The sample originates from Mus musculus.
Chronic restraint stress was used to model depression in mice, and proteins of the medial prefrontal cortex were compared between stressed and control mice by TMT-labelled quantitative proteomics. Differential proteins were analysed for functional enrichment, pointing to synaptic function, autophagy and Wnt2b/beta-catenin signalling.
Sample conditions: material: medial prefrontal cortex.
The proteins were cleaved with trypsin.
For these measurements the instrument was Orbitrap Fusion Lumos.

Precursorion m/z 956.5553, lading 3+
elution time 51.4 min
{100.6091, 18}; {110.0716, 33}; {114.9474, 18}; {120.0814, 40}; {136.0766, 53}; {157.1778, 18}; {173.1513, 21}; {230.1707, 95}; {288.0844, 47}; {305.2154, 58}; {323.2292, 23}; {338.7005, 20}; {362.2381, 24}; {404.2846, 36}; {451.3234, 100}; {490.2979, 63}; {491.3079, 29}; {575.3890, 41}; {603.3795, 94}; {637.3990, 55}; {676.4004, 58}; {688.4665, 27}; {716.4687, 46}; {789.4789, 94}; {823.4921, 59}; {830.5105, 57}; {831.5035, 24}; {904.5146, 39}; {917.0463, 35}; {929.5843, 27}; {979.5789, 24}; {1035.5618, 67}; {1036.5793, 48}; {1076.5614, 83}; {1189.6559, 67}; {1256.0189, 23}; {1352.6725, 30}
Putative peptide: (+304.21)-GQIINVLNK(+304.21)EDPDWWK(+304.21) (fairly confident, 90%)
Modifications: a TMTpro tag on the N-terminus, a TMTpro tag on K9 and a TMTpro tag on K16
Chemical formula: C114[13C]21H210N26[15N]6O35
Error: +9.7 ppm
Intensity explained: 52%
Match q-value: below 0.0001
Protein match: Intersectin-1 (Itsn1, Q9Z0R4)
Protein positions: 1172-1187
Protein's organism: Mus musculus
Precursor neutral mass: 2866.644 Da
Matched peaks: y1 at 451.3234, LNK(+304.21)E internal at 789.4789, b3 at 603.3795, y5 at 1035.5618, b2 at 490.2979, y3 at 823.4921, intact tag at 305.2154, NK(+304.21)E internal at 676.4004, b5 at 830.5105, y2 at 637.3990, b4 at 716.4687, a3 at 575.3890, b11++ at 917.0463, b6 at 929.5843, b1 at 362.2381